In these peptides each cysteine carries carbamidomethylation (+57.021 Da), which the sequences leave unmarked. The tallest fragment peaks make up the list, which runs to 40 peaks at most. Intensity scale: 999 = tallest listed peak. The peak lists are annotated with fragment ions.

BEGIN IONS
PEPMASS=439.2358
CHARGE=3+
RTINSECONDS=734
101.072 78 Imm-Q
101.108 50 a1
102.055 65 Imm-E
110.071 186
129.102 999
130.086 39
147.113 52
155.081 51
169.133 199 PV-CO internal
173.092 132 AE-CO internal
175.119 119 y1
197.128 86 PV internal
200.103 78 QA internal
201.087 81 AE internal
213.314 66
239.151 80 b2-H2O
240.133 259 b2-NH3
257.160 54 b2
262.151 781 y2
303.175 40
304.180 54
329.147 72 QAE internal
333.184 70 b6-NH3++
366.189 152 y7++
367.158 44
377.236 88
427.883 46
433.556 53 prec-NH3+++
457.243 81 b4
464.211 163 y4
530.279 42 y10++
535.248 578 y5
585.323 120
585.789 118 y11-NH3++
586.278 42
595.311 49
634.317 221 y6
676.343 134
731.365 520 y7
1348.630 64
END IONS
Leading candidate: KQAEKPVASDSR [99%]
Modifications: none
Formula: C54H94N18O20
Calculated monoisotopic mass: 1314.6892 Da
Intensity explained: 67%
Backbone bonds with an ion: 8 of 11
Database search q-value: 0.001
Source protein: Ryanodine receptor 2 (Ryr2, E9Q401)

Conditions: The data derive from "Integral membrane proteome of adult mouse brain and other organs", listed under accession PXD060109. Sampled organism(s): Mus musculus. Sample details: genotype: wild type; material: heart; extract: integral membrane fraction (carbonate-extracted); time: adult. Digestion was done with trypsin.